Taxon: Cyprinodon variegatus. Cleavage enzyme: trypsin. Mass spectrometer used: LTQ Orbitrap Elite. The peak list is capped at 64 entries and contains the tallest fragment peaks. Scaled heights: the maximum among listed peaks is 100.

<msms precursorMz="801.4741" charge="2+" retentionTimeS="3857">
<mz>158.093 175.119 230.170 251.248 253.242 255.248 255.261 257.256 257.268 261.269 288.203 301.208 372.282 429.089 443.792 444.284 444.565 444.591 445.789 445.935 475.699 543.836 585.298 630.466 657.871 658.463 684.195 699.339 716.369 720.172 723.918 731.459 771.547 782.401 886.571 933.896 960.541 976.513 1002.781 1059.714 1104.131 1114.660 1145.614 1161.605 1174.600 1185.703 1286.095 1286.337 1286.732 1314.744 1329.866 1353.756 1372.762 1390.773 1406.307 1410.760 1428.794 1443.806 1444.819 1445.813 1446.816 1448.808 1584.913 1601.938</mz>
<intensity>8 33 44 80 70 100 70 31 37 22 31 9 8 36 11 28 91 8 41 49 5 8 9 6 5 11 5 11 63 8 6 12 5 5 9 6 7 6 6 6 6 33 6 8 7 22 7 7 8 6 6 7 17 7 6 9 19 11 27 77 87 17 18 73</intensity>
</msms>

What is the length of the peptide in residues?
Number of residues: 10.

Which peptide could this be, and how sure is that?
(tmt)-AK(tmt)LDNNAELR
Confidence in the match: 99%

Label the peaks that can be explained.
1601.938 precursor, 716.369 y6, 230.170 cleaved tag, 175.119 y1, 1114.660 b6, 288.203 y2, 1185.703 b7, 658.463 b2, 699.339 y6-NH3, 301.208 b1, 886.571 b4, 585.298 y5-NH3, 158.093 y1-NH3, 1314.744 b8, 630.466 a2, 657.871 b8^2, 771.547 b3

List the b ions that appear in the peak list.
b1, b2, b3, b4, b6, b7 and b8.

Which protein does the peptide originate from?
Isocitrate dehydrogenase [NADP] (A0A3Q2C9H4), residues 343 to 352.

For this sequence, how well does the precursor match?
The mass error is +2.1 ppm, as the calculated m/z is 801.4724.